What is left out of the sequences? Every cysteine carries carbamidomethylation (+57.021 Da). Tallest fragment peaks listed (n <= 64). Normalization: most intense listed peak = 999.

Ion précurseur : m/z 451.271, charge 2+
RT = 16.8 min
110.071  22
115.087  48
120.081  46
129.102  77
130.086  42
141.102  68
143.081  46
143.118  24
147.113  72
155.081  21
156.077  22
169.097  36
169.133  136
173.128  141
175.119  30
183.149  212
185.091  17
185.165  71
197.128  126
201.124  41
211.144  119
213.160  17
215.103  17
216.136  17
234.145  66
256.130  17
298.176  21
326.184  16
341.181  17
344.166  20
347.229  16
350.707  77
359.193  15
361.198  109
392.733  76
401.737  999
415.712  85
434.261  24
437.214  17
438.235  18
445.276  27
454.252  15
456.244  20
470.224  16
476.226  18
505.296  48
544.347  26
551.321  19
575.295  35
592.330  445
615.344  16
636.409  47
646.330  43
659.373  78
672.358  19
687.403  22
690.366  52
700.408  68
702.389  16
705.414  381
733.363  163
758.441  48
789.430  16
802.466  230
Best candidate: VPLSASISK, high
PTMs: none
Formula: C40H72N10O13
Explained intensity: 68%
Measured neutral mass: 900.527 Da
Stretches of unproven order: none
Ions assigned: 129.102 -> y1-H2O; 130.086 -> y1-NH3; 147.113 -> y1; 169.133 -> a2; 173.128 -> int(LS-CO); 183.149 -> int(PL-CO); 197.128 -> b2; 201.124 -> int(LS); 211.144 -> int(PL); 216.136 -> y2-H2O; 234.145 -> y2; 298.176 -> int(PLS); 347.229 -> y3; 359.193 -> int(LSAS); 392.733 -> y8-H2O++; 401.737 -> y8++; 434.261 -> y4; 456.244 -> int(PLSAS); 505.296 -> y5; 592.330 -> y6; 687.403 -> y7-H2O; 705.414 -> y7; 802.466 -> y8

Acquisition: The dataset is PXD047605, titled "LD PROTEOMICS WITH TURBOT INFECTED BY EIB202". Source species: Scophthalmus maximus. Conditions of this sample: material: liver lipid droplets; time: 48 hours post-injection; treatment: PBS injection (control). The peptides come from proteins digested with trypsin. Acquisition details: instrument Q Exactive HF, fragmentation HCD.